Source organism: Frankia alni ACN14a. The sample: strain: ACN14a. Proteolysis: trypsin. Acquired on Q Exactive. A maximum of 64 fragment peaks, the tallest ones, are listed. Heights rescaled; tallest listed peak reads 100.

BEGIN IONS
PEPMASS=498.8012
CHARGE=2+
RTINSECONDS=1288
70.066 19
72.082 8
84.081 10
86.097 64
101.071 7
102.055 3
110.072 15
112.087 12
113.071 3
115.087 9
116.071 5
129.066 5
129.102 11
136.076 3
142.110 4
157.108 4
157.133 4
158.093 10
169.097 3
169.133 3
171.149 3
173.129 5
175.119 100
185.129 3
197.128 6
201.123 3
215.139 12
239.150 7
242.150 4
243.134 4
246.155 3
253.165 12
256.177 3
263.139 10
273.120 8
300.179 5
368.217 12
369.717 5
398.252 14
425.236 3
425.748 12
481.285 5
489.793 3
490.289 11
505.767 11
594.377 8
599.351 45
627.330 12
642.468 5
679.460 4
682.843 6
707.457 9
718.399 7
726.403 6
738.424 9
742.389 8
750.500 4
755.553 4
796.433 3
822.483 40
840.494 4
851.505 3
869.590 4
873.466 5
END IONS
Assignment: GAIRPVIDR
Confidence: 99%
Modified residues: none; Formula: C43H77N15O12; Calculated mass: 995.5876 Da; Matched intensity: 65%; Bond coverage: 6 of 8; Protein's organism: Frankia alni
Interpreted peaks:
175.119	y1
86.097	Imm-L/I
599.351	y5
822.483	b8
70.066	Imm-P
398.252	b4
112.087	Imm-R-NH3
490.289	precursor-NH3^2+
158.093	y1-NH3
707.457	b7
738.424	y6-NH3
273.120	y2-NH3
594.377	b6
72.082	Imm-V
239.150	b5-H2O^2+
101.071	a2
197.128	int PV
129.066	b2
300.179	y5^2+
369.717	y6-NH3^2+
157.133	int AI-CO
242.150	b3
157.108	y1-H2O
679.460	a7
489.793	precursor-H2O^2+
185.129	int AI
851.505	y7-NH3
169.133	int PV-CO
425.236	int PVID